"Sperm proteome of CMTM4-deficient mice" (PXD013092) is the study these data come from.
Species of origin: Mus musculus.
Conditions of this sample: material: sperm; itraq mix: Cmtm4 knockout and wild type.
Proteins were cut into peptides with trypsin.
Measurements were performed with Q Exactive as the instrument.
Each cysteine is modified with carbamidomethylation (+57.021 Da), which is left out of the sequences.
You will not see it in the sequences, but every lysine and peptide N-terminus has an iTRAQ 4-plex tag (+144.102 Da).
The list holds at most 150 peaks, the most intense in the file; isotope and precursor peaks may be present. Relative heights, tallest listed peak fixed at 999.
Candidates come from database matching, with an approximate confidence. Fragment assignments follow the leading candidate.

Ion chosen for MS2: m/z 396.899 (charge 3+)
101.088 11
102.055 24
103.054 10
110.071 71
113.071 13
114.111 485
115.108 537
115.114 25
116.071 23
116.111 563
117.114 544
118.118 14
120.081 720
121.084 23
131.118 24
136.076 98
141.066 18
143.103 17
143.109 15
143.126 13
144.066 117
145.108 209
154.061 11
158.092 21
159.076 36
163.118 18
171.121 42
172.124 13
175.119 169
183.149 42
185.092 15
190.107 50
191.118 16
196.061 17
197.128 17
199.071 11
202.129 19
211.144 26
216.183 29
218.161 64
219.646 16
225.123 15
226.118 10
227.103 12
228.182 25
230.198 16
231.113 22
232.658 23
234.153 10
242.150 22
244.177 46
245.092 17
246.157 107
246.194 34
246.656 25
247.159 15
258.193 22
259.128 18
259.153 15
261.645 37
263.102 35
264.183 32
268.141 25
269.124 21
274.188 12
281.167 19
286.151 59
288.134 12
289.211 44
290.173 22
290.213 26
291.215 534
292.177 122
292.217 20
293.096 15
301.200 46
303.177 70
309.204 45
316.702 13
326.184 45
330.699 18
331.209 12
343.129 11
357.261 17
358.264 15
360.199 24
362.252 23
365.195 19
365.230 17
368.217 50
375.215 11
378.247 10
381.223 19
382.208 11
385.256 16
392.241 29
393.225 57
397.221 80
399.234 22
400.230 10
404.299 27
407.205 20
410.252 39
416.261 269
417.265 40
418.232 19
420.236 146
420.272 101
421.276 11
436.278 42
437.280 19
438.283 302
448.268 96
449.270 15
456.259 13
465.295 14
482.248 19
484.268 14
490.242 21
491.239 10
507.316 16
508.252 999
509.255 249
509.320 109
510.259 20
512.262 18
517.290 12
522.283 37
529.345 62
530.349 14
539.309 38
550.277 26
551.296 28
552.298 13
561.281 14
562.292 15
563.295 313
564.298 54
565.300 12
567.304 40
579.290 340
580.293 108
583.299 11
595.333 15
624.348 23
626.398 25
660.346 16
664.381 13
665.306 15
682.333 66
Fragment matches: {"175.119": "y1 +R", "303.177": "y2 +Q", "416.261": "y3 +L", "529.345": "y4 +I", "626.398": "y5 +P", "244.177": "b1 +V", "301.200": "b2 +G", "448.268": "b3 +F", "563.295": "b4 +D", "660.346": "b5 +P", "158.092": "y1-NH3", "286.151": "y2-NH3", "399.234": "y3-NH3", "216.183": "a1", "420.272": "a3", "120.081": "immonium F", "145.108": "cleaved tag", "114.111": "reporter ion", "115.108": "reporter ion", "115.114": "reporter ion", "116.111": "reporter ion", "117.114": "reporter ion", "118.118": "reporter ion M+1", "121.084": "immonium F M+1", "417.265": "y3 M+1", "421.276": "a3 M+1", "449.270": "b3 M+1", "530.349": "y4 M+1", "564.298": "b4 M+1", "565.300": "b4 M+2"}
Best match: VGFDPILQR
P(correct): 0.99
Runners-up: n/a
PTMs: only the fixed ones
Chemical formula: C52[13C]3H89N14[15N]O14
From protein: Beta-1,4 N-acetylgalactosaminyltransferase 2 (B4galnt2, Q09199)